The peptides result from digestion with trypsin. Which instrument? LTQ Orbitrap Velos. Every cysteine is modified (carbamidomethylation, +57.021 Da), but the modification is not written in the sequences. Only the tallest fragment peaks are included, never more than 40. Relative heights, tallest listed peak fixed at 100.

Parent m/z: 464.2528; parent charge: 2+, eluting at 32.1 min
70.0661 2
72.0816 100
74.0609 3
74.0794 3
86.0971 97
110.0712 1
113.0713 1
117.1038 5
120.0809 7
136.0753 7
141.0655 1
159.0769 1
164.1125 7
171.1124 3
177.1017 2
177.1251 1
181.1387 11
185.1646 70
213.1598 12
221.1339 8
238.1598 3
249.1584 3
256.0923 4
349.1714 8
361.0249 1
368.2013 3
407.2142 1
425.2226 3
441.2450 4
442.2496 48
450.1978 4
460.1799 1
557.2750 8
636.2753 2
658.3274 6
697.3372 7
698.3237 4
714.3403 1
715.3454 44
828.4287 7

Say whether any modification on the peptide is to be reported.
Yes, this peptide carries a heavy SILAC label on R8.

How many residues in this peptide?
Length: 8 residues.

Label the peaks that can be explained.
y1 +R(+6.02): 181.1387
y2 +G: 238.1598
y6: 715.3454
y7 +L: 828.4287
b2 +VL: 213.1598
y1-NH3: 164.1125
y2-NH3: 221.1339
y6-H2O: 697.3372
y6-NH3: 698.3237
y6-H2O²⁺: 349.1714
a2: 185.1646
int TG-H2O: 141.0655
int TG: 159.0769
imm. V: 72.0816
imm. T: 74.0609
imm. L/I: 86.0971
imm. F: 120.0809

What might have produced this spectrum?
VLFDNTGR(+6.02) [0.95]